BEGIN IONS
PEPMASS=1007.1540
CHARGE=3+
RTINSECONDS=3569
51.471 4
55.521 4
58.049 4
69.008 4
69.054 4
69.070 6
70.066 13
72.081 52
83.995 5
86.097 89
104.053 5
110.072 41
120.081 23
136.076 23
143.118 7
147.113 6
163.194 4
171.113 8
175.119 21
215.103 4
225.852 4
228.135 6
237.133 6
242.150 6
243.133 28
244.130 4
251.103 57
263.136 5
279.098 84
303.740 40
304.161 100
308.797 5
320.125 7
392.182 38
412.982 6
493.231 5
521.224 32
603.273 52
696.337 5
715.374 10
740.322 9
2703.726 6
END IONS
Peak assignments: y1 = 175.119; y2 = 304.161; y5 = 603.273; b2 = 279.098; b3 = 392.182; b4 = 521.224; a2 = 251.103; a4 = 493.231; int VA-CO = 143.118; int VA = 171.113; int DV = 215.103; int VH = 237.133; int AVA = 242.150; int IE = 243.133; int FGD = 320.125; imm(P) = 70.066; imm(V) = 72.081; imm(L/I) = 86.097; imm(M) = 104.053; imm(H) = 110.072; imm(F) = 120.081; imm(Y) = 136.076
Plausible peptides:
1. DYIEIATTRPETMFGDVAVAVHPSDER | 0.90
Mods: none; Chemical formula: C131H203N35O45S; Calculated mass: 3018.4393 Da; Error: +0.3 ppm; Share of listed intensity explained: 83%; Bonds covered: 6 of 26; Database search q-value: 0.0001; From protein: Valine--tRNA ligase (valS, A0A3F3GZL7); Taxon: Fructobacillus tropaeoli; Stretches of unproven order: D1-Y2, I5-H22, P23-D25

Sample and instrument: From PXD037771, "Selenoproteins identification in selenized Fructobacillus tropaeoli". Organism of origin: Fructobacillus tropaeoli. The study examines how the lactic acid bacterium Fructobacillus tropaeoli CRL 2034 makes selenoproteins. Cells were grown with 0 or 5 ppm selenium, and their cell-free extracts were separated by size-exclusion chromatography with selenium detection by ICP-MS. The main selenium peak was then digested and analysed by shotgun proteomics. Recorded for this sample: strain: CRL 2034; material: cell-free extract; medium: MRSf; time: 24 h growth; extract: size-exclusion chromatography selenium peak fraction, trypsin digest. The protease here was trypsin. Instrument used: Q Exactive HF. Fragmentation used: HCD.